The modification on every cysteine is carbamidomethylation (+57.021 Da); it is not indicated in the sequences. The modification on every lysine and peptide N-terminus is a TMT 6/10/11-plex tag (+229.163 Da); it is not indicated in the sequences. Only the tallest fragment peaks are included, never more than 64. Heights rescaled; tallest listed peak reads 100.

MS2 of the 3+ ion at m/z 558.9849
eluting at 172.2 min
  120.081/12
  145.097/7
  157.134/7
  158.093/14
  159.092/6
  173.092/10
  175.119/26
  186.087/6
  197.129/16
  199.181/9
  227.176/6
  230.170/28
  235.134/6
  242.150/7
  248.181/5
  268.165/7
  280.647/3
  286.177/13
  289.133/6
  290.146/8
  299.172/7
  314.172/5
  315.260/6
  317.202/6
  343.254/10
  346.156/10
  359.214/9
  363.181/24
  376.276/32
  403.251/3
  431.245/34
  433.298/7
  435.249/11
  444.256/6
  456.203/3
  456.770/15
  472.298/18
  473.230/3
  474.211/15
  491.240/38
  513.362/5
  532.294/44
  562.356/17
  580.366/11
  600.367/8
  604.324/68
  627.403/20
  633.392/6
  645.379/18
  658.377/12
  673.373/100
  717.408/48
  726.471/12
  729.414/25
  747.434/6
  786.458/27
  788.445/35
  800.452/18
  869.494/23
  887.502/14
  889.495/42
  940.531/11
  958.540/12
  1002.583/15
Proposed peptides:
#1 SNEILTAIIQGMR: 0.99
Mods: only the fixed ones
Elemental formula: C69[13C]4H128N19[15N]O22S
Mass error: -0.5 ppm
Intensity explained: 69%
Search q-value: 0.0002
Protein's organism: Homo sapiens
Residues whose order the peaks leave open: E3-I4, G11-M12
Ion assignments:
| m/z | ion |
|---|---|
| 175.119 | y1 +R |
| 363.181 | y3 +GM |
| 491.240 | y4 +Q |
| 604.324 | y5 +I |
| 717.408 | y6 +I |
| 788.445 | y7 +A |
| 889.495 | y8 +T |
| 1002.583 | y9 +L |
| 317.202 | b1 +S |
| 431.245 | b2 +N |
| 673.373 | b4 +EI |
| 786.458 | b5 +L |
| 887.502 | b6 +T |
| 958.540 | b7 +A |
| 158.093 | y1-NH3 |
| 289.133 | y2-NH3 |
| 346.156 | y3-NH3 |
| 473.230 | y4-H2O |
| 474.211 | y4-NH3 |
| 869.494 | b6-H2O |
| 940.531 | b7-H2O |
| 403.251 | a2 |
| 532.294 | a3 |
| 645.379 | a4 |
| 145.097 | internal TA-CO |
| 173.092 | internal TA |
| 186.087 | internal QG |
| 199.181 | internal IL-CO |
| 227.176 | internal IL |
| 242.150 | internal IQ |
| 268.165 | internal LTA-H2O |
| 286.177 | internal LTA |
| 299.172 | internal IQG |
| 230.170 | intact tag |
Likely also present: LLGNVLVCVLAHHFGK (4+), giving y1 376.276, y2 433.298, b3 513.362, y3 580.366, b4 627.403, b5 726.471

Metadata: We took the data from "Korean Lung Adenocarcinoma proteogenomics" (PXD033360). Derived from Homo sapiens. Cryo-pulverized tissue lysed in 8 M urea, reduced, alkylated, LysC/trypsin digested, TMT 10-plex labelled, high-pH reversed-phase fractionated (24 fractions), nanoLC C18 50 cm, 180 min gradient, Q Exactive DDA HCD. Recorded for this sample: material: lung tissue; clinical group: never-smoker lung adenocarcinoma without EGFR or ALK alteration; extract: tryptic peptides, high-pH reversed-phase fraction, global proteome; fraction: 3. The peptides come from proteins digested with trypsin. Tandem mass spectra were obtained on Q Exactive by means of HCD fragmentation.